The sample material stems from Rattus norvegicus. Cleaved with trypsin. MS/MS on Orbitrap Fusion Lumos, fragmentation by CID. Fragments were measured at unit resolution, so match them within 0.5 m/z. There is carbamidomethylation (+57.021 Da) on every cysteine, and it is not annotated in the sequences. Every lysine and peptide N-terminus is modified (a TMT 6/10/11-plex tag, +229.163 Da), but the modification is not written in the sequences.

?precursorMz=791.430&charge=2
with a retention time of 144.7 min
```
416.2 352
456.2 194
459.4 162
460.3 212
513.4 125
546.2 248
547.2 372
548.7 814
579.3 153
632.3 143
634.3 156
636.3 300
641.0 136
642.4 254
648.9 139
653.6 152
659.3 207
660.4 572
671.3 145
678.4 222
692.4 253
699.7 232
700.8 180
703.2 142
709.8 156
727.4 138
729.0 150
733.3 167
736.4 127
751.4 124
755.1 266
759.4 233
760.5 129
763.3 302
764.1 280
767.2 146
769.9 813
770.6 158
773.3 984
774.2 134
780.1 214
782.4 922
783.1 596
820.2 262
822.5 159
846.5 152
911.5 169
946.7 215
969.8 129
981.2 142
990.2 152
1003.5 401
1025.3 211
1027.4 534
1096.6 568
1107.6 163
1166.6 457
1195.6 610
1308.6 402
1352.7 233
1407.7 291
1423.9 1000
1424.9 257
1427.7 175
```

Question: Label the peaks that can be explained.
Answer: y6 671.3; y9 1003.5; y10 1166.6; b2 416.2; b3 579.3; b4 636.3; b6 911.5; b7 1025.3; b8 1096.6; b9 1195.6; b10 1308.6; b11 1407.7; prec-H2O²⁺ 782.4

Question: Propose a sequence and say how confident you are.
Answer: GEYGFQNAVLVR - 99%

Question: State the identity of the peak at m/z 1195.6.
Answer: At m/z 1195.6: b9, corresponding to the first 9 residues (GEYGFQNAV), charge 1+.

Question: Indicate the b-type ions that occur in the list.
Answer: b2, b3, b4, b6, b7, b8, b9, b10 and b11.

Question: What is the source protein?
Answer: Albumin (Alb, P02770), residues 423 to 434.